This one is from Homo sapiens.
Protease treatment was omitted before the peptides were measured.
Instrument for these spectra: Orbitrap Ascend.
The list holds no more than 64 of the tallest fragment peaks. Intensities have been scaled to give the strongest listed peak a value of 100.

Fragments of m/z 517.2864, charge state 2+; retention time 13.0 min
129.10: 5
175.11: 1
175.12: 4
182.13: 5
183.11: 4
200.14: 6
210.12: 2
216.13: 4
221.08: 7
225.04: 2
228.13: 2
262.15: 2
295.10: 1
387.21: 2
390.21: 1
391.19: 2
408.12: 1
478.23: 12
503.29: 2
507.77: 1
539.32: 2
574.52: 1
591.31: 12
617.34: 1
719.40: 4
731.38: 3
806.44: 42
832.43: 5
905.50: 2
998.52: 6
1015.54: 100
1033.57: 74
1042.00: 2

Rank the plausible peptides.
QVSKISSER 99%

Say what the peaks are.
175.12  y1
391.19  y3
478.23  y4
591.31  y5
719.40  y6
806.44  y7
905.50  y8
228.13  b2
210.12  b2-H2O
539.32  b5-NH3
200.14  a2
1033.57  precursor
Probably co-isolated: TTTNNIQSR, charge 2, m/z 517.77; its peaks: y2 262.15, y3 390.21, y4 503.29, y5 617.34, y6 731.38, y7 832.43